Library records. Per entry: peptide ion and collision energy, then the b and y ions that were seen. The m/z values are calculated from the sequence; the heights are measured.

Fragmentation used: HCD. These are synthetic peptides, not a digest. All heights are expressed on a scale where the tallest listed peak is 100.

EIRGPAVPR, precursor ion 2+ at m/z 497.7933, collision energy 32
433.272=100 <y8++>
596.352=36 <y6>
723.415=29 <b7>
272.172=18 <y2>
175.119=16 <y1>
539.330=13 <y5>
624.346=9 <b6>
399.235=8 <b3>
371.240=5 <y3>
376.730=5 <y7++>
820.468=5 <b8>
270.169=3 <y5++>
243.134=2 <b2>
298.679=2 <y6++>
442.277=2 <y4>
456.257=2 <b4>

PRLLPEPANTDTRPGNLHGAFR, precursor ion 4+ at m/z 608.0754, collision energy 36
706.425=100 <b6>
613.331=89 <y11++>
480.329=73 <b4>
778.390=73 <y14++>
813.908=46 <y15++>
862.435=46 <y16++>
450.246=35 <y4>
289.195=27 <b5++>
175.119=23 <y1>
721.368=22 <y13++>
968.506=22 <y9>
587.305=17 <y5>
670.845=17 <y12++>
575.292=16 <y16+++>
294.156=11 <y5++>
353.716=9 <b6++>
367.245=9 <b3>
393.224=9 <y3>
409.223=8 <y11+++>
484.757=8 <y9++>
921.995=8 <b17++>
1204.632=8 <b11>
254.161=7 <b2>
322.187=7 <y2>
402.242=7 <b7++>
865.453=6 <b16++>

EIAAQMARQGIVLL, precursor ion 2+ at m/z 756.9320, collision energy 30
528.766=100 <b10++>
245.186=88 <y2>
1169.609=73 <b11>
1056.526=71 <b10>
1268.678=71 <b12>
243.134=41 <b2>
1000.597=30 <y9>
314.171=26 <b3>
1128.656=25 <y10>
1270.730=25 <y12>
869.557=22 <y8>
585.308=19 <b11++>
1199.693=19 <y11>
500.256=15 <b9++>
871.445=15 <b8>
385.208=13 <b4>
798.520=13 <y7>
132.102=12 <y1>
999.504=11 <b9>
513.267=8 <b5>
344.254=6 <y3>
634.843=6 <b12++>
644.307=5 <b6>
1381.762=3 <b13>
715.344=2 <b7>

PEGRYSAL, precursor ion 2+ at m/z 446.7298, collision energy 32
795.400=100 <y7>
666.357=59 <y6>
132.102=14 <y1>
761.358=13 <b7>
345.664=10 <b6++>
227.103=8 <b2>
690.321=7 <b6>
381.182=5 <b7++>
203.139=3 <y2>
440.225=3 <b4>
302.148=2 <b5++>
220.616=1 <b4++>
603.289=1 <b5>
609.336=1 <y5>

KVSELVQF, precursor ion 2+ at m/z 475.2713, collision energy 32
557.329=100 <b5>
166.086=86 <y1>
656.398=60 <b6>
444.245=21 <b4>
294.145=14 <y2>
784.456=12 <b7>
228.171=6 <b2>
315.203=5 <b3>
328.703=2 <b6++>

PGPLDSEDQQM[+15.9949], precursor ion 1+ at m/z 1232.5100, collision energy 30
811.347=100 <b8>
480.245=99 <b5>
696.320=36 <b7>
1067.464=34 <b10>
939.405=27 <b9>
365.218=16 <b4>
1078.436=10 <y9>
155.081=7 <b2>
294.112=7 <y2>
567.277=7 <b6>
753.272=7 <y6>
422.170=6 <y3>

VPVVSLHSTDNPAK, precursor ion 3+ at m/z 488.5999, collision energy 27
682.862=100 <y13++>
584.801=95 <y11++>
634.336=86 <y12++>
197.128=45 <b2>
732.352=32 <y7>
535.267=27 <y10++>
435.209=18 <y8++>
147.113=14 <y1>
296.197=14 <b3>
429.246=14 <y4>
869.411=14 <y8>
315.203=9 <y3>
575.299=9 <b11++>
645.320=9 <y6>
1069.527=9 <y10>
491.751=5 <y9++>